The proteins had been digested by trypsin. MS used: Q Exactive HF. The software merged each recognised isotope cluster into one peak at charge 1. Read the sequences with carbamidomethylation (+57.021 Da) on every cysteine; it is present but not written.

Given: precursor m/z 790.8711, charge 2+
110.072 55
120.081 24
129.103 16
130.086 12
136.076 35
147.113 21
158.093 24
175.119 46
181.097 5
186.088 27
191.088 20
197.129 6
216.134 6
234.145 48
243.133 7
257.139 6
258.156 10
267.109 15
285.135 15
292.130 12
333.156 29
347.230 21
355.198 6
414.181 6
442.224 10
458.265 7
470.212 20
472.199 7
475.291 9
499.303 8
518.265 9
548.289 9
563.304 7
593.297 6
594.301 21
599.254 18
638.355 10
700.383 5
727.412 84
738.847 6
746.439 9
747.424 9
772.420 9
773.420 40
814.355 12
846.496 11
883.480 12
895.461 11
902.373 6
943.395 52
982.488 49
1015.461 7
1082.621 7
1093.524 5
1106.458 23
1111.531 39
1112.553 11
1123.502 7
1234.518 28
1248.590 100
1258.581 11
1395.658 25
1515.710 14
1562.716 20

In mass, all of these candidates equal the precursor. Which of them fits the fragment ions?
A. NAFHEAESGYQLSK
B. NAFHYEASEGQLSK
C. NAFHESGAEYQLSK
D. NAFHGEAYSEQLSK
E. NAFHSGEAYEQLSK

Selected: C, NAFHESGAEYQLSK. Count of matched b and y ions: 17 for A, 12 for B, 19 for C, 12 for D and 13 for E.

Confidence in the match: 0.99
Labelled peaks:
  110.072 imm H
  120.081 imm F
  129.103 y1-H2O
  130.086 y1-NH3
  136.076 imm Y
  147.113 y1
  158.093 a2
  186.088 b2
  216.134 y2-H2O
  234.145 y2
  257.139 internal-FH-CO
  267.109 internal-HE
  285.135 internal-FH
  292.130 internal-YQ
  333.156 b3
  347.230 y3
  414.181 internal-FHE
  442.224 a4
  458.265 y4-NH3
  470.212 b4
  472.199 b9(2+)
  475.291 y4
  599.254 b5
  638.355 y5
  814.355 b8
  895.461 y8
  943.395 b9
  982.488 y9
  1093.524 y10-H2O
  1106.458 b10
  1111.531 y10
  1234.518 b11
  1248.590 y11
  1395.658 y12